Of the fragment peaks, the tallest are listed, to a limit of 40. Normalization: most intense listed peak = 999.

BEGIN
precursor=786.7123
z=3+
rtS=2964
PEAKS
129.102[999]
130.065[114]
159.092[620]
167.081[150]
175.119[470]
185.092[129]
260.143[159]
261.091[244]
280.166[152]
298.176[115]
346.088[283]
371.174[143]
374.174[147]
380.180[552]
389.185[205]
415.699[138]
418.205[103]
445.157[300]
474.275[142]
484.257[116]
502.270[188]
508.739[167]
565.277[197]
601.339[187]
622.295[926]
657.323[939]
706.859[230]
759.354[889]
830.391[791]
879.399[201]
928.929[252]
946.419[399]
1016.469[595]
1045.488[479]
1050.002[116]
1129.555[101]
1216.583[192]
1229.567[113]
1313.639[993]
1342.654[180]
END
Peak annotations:
y1 +R: 175.119
y3 +QD: 418.205
y4 +F: 565.277
y5 +G: 622.295
y6 +H: 759.354
y6^2: 380.180
y7 +A: 830.391
y7^2: 415.699
y8 +W: 1016.469
y8^2: 508.739
y9 +L: 1129.555
y10 +S: 1216.583
y11 +P: 1313.639
y11^2: 657.323
y12^2 +V: 706.859
y15^2 +DDD: 879.399
y16^2 +V: 928.929
y18^2 +EI: 1050.002
b2 +KM: 260.143
b3 +E: 389.185
b4 +I: 502.270
b5 +V: 601.339
b8 +DDD: 946.419
b9 +V: 1045.488
b11 +PS: 1229.567
b12 +L: 1342.654
b3-H2O: 371.174
b4-H2O: 484.257
a4: 474.275
int(PS-H2O): 167.081
int(PS): 185.092
int(ME): 261.091
int(PSL-H2O): 280.166
int(PSL): 298.176
int(DDD): 346.088
int(MEI): 374.174
int(VDDD): 445.157
Imm-W: 159.092
Likeliest peptide: KMEIVDDDVPSLWAHGFQDR - firm
Elemental formula: C104H156N28O33S
Error: +1.7 ppm
Explained intensity: 92%
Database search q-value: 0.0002
Source protein: Beta-crystallin B3 (CRYBB3, P19141)
Order taken from the database: K1-M2, Q18-D19

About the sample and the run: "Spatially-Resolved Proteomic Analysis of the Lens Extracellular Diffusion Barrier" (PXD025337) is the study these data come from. Sampled organism(s): Bos taurus. Experimental condition: material: lens cortex (laser capture microdissected). The sample was digested using trypsin. Spectra from Q Exactive Plus, fragmentation method HCD.